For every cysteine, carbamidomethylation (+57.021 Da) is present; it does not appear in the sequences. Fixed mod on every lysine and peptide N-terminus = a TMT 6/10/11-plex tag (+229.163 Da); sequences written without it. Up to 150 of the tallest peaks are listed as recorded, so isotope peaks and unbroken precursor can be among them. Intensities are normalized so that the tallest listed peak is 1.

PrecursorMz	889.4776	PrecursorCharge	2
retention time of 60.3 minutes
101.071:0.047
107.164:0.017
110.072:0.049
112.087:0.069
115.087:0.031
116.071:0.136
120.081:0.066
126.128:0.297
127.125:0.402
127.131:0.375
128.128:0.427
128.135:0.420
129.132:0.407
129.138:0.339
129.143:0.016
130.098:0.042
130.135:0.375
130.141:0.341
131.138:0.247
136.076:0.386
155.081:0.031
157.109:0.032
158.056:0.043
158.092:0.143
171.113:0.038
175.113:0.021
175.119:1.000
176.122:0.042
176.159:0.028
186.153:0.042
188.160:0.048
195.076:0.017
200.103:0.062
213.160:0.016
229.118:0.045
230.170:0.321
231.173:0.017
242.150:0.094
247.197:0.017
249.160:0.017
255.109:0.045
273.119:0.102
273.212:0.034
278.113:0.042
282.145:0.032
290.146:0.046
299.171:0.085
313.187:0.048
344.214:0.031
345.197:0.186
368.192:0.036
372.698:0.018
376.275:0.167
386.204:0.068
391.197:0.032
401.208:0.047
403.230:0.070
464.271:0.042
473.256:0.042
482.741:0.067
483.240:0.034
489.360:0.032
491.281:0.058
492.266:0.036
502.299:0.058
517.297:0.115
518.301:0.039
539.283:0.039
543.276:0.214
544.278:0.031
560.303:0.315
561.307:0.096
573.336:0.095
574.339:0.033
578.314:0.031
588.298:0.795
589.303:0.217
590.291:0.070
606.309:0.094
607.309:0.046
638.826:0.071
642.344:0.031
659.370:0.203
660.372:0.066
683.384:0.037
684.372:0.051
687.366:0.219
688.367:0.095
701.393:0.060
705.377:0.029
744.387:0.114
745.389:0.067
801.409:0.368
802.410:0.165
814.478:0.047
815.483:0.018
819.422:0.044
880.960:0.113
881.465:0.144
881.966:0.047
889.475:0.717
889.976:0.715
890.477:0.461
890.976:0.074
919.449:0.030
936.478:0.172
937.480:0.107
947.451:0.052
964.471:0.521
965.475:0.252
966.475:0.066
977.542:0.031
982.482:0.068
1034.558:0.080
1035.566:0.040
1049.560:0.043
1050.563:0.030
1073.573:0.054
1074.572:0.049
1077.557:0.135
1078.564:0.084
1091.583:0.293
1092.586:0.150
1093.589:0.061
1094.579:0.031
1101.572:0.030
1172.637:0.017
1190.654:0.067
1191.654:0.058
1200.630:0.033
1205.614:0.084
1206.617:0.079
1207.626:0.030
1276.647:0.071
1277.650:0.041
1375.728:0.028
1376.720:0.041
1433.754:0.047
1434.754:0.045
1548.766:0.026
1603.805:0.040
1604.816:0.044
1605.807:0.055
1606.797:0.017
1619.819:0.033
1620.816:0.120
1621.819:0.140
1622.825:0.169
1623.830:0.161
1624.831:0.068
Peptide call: no peptide assigned

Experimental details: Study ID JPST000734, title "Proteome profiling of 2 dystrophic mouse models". In terms of species, the sample is from Mus musculus. Conditions of this sample: strain: C57BL/6 background; material: tibialis anterior muscle; health: mixed: healthy and Duchenne muscular dystrophy models; time: 16 weeks of age; multiplexed genotypes: wild type, mdx, mdx52 (3 mice each); fraction: IEF fraction 22. Proteins were subjected to digestion with trypsin. MS/MS on Q Exactive, fragmentation by HCD.